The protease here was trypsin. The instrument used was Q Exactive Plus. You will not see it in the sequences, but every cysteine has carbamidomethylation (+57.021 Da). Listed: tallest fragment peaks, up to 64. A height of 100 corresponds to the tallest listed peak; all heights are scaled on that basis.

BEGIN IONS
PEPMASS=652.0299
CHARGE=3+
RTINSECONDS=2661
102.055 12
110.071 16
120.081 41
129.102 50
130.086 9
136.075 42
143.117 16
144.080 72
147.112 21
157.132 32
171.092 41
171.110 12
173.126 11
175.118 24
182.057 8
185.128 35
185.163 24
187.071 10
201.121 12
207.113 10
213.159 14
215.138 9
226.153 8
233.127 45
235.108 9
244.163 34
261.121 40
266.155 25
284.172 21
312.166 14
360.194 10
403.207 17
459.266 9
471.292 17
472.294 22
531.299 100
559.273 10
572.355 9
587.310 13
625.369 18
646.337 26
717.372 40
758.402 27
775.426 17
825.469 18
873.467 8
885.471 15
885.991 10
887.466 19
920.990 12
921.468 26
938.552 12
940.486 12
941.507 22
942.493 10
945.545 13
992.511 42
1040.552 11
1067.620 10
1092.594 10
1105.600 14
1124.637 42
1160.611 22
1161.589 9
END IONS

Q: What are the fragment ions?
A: 147.112 (y1); 531.299 (y4); 266.155 (y4(2+)); 646.337 (y5); 717.372 (y6); 887.466 (y8); 885.471 (y15(2+)); 920.990 (y16(2+)); 185.128 (b2); 825.469 (b7); 938.552 (b8); 1067.620 (b9); 1124.637 (b10); 129.102 (y1-H2O); 130.086 (y1-NH3); 157.132 (a2); 102.055 (imm. E)

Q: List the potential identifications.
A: LALIREELEGLADPMRK
Confidence in the match: 0.99

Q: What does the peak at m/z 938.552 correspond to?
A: m/z 938.552 represents b8, namely the first 8 residues (LALIREEL), charge 1+.

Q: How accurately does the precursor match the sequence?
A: The error is -2.0 ppm, given a calculated m/z of 652.0312.

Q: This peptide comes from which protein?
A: (thale cress) hypothetical protein (AXX17_At3g09680, A0A384LIF9), residues 85 to 101; the same sequence is also encoded elsewhere (other genes: 1).